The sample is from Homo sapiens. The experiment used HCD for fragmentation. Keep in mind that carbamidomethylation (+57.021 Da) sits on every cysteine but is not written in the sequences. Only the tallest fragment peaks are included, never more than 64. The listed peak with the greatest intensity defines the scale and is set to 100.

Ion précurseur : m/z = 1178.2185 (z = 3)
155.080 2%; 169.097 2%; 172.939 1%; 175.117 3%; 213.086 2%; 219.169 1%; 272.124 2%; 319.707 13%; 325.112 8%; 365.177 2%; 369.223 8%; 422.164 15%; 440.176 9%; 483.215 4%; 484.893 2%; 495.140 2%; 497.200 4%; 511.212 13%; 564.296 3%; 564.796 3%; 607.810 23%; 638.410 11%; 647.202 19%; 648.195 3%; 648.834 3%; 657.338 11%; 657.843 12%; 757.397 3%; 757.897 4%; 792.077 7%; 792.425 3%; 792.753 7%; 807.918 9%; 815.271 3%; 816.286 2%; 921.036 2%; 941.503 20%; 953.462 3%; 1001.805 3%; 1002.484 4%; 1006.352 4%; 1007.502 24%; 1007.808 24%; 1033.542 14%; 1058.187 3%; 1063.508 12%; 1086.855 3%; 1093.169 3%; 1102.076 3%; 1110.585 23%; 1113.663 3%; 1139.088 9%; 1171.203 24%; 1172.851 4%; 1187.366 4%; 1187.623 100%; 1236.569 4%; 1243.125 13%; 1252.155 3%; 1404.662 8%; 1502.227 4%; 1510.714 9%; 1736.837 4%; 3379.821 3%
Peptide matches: {"(+43.01)-QGSSPAPDSCQ(+0.98)PGPGPSPGLTSIVSGTSEDLRPPR": 0.60, "(+43.01)-Q(+0.98)GSSPAPDSCQPGPGPSPGLTSIVSGTSEDLRPPR": 0.15, "(+43.01)-QGSSPAPDSCQPGPGPSPGLTSIVSGTSEDLRPPR at M+1": 0.15}
Measured neutral mass: 3531.634 Da
Peak identities under the best match: {"155.08": "int(PG)", "169.10": "int(PA)", "175.12": "y1", "213.09": "int(PD)", "272.12": "int(SSP)", "319.71": "y5++", "369.22": "y3", "564.30": "y10++", "564.80": "y10++ iso1", "607.81": "y11++", "638.41": "y5", "648.83": "y12-NH3++", "657.34": "y12++", "657.84": "y12++ iso1", "757.40": "y14++", "757.90": "y14++ iso1", "807.92": "y15++", "941.50": "y18++", "1033.54": "y20++", "1102.08": "y22-NH3++", "1110.59": "y22++", "1139.09": "y23++", "1187.62": "y24++", "1243.13": "y25-H2O++", "1252.16": "y25++"}